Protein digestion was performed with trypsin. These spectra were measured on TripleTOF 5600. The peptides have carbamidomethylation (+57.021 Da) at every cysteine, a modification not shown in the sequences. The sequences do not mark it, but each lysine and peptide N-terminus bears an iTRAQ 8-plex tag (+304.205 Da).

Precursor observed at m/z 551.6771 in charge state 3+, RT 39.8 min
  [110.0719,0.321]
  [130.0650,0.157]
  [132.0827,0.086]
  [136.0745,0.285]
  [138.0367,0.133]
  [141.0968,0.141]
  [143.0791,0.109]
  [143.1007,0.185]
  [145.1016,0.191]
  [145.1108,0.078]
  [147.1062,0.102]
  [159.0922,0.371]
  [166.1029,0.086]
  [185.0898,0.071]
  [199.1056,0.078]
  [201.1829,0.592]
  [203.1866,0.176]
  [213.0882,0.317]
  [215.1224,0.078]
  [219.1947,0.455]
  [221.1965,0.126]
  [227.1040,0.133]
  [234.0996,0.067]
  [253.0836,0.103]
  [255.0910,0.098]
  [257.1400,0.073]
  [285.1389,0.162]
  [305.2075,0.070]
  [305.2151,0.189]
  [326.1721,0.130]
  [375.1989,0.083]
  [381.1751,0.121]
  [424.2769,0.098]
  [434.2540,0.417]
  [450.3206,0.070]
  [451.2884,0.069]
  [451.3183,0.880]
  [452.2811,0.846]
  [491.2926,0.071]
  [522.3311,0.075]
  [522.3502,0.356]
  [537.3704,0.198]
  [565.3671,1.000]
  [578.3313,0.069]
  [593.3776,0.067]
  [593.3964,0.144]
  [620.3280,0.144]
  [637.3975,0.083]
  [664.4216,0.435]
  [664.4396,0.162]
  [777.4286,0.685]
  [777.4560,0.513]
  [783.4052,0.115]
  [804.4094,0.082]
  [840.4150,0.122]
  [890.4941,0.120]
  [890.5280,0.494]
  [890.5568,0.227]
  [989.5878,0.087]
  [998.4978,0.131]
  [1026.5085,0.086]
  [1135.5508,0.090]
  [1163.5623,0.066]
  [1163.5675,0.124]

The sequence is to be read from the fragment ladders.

For precursor m/z 551.6771 and charge 3+: neutral mass 1652.009 Da.

Start at 19.018 (water plus a proton) and follow the y series from the C-terminus:
y1 451.3183: +432.3005 = K(+304.21)
y2 522.3502: +71.0319 = A
y3 593.3964: +71.0462 = A
y4 664.4216: +71.0252 = A
Last y -> MH+ (whole peptide): 988.60 = an open gap

We read the b series from the N-terminus, starting from a proton (1.007):
b1 452.2811: +451.2738 = F with the terminal +304.21
b2 565.3671: +113.0860 = L/I
b4 777.4560: +212.0889 = a gap that may be D + P (this step gives no order)
b5 890.5280: +113.0720 = L/I
b6 989.5878: +99.0598 = V

What the steps support is FL[212.0889 Da]LVAAAK; they leave the rest open. L stands for leucine or isoleucine, which have the same mass.

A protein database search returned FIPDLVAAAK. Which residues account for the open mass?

The gap of 212.0889 is PD, calculated 212.080.
The peptide's calculated mass is 1652.012 Da.

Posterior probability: 0.99
Labelled peaks: 305.2151: whole tag; 326.1721: int IPD; 451.3183: y1; 452.2811: b1; 522.3502: y2; 537.3704: a2; 565.3671: b2; 593.3964: y3; 664.4216: y4; 777.4560: b4; 890.5280: b5; 989.5878: b6